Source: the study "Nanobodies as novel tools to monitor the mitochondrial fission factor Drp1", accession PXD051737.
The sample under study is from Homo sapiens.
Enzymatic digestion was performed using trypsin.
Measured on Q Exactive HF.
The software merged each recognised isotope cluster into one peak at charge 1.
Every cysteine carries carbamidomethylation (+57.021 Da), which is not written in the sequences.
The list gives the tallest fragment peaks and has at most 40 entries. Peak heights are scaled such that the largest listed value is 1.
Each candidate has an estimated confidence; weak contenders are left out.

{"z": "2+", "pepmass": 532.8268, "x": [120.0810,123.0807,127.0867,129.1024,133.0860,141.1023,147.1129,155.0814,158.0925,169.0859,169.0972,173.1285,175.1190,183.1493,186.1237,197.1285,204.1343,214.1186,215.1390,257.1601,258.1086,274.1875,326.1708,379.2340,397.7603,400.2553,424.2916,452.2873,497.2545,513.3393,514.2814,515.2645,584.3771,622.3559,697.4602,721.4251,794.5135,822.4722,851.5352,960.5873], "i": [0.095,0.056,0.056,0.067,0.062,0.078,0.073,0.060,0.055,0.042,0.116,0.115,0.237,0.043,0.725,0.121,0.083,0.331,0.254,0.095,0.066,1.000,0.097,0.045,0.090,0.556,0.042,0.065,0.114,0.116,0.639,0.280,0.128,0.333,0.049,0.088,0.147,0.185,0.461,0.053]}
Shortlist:
* NVGPLALPVGK	firm
Molecular formula: C49H85N13O13
Precursor error: +0.1 ppm
Matched intensity: 39%
Bonds covered: 8 of 10
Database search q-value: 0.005
Taxon: Homo sapiens
Measured neutral mass: 1063.639 Da
Termini: one end was not made by the enzyme
Interpreted peaks:
129.10  y1-H2O
147.11  y1
186.12  a2
204.13  y2
214.12  b2
397.76  y8++
400.26  y4
513.34  y5
584.38  y6
697.46  y7
794.51  y8
851.54  y9